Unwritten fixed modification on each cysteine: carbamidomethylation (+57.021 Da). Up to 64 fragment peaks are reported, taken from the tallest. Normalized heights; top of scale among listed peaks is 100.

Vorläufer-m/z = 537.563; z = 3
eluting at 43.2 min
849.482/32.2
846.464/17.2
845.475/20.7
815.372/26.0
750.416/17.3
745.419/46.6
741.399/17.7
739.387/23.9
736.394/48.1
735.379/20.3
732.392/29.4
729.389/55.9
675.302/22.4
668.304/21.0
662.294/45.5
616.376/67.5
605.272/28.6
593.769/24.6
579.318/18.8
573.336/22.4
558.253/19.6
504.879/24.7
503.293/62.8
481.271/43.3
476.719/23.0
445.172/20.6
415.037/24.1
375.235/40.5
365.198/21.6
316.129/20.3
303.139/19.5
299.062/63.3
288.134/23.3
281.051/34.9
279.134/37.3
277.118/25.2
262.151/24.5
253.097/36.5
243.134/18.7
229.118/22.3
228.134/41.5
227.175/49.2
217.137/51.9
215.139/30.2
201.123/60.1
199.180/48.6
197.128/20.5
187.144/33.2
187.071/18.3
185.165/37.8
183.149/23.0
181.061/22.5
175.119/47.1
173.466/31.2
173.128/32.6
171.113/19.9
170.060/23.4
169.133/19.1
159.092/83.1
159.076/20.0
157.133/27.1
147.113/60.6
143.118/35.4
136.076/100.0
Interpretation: NM[+15.9949]YAYHFDGYWK
Probability: 99%
Runners-up: none
Mods: oxidation on M2
Share of listed intensity explained: 18%
Cleavages seen: 7 of 11
Measured neutral mass: 1609.667 Da
Peaks accounted for: 136.076 (immonium Y), 147.113 (y1), 159.092 (immonium W), 476.719 (y7^2), 558.253 (y8^2), 593.769 (y9^2), 668.304 (y5), 675.302 (y10^2), 815.372 (y6)

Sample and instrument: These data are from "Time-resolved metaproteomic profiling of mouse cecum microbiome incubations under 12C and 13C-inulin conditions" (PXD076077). Protein cleavage by trypsin. How were the spectra acquired? On Orbitrap Fusion, using HCD.